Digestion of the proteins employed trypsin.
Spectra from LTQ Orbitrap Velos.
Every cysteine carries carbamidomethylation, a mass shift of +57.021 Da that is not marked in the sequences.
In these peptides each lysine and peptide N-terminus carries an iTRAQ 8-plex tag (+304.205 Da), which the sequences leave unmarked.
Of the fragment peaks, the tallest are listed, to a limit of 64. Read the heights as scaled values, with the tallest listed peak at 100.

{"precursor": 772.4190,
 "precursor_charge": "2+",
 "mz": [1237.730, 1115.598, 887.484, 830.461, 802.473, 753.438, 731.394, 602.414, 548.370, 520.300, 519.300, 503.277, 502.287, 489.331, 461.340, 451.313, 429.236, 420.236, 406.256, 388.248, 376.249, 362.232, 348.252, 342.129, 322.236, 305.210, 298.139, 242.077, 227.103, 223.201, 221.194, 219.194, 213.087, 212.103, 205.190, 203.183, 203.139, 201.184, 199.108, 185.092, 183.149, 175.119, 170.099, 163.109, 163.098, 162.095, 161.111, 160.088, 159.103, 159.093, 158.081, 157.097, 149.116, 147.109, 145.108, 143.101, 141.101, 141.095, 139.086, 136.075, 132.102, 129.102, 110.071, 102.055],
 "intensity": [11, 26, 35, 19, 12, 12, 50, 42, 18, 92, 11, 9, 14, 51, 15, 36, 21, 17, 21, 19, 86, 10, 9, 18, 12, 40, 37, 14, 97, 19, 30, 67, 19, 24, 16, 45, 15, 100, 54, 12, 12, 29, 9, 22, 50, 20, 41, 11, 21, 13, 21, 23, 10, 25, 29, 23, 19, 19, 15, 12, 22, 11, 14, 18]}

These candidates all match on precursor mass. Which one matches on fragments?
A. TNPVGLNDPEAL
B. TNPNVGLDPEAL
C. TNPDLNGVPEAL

Option B.

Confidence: 99%
Assignments: {"132.102": "y1 +L", "203.139": "y2 +A", "429.236": "y4 +PE", "406.256": "b1 +T", "520.300": "b2 +N", "731.394": "b4 +PN", "830.461": "b5 +V", "887.484": "b6 +G", "1115.598": "b8 +LD", "502.287": "b2-H2O", "503.277": "b2-NH3", "802.473": "a5", "102.055": "immonium E", "305.210": "tag ion"}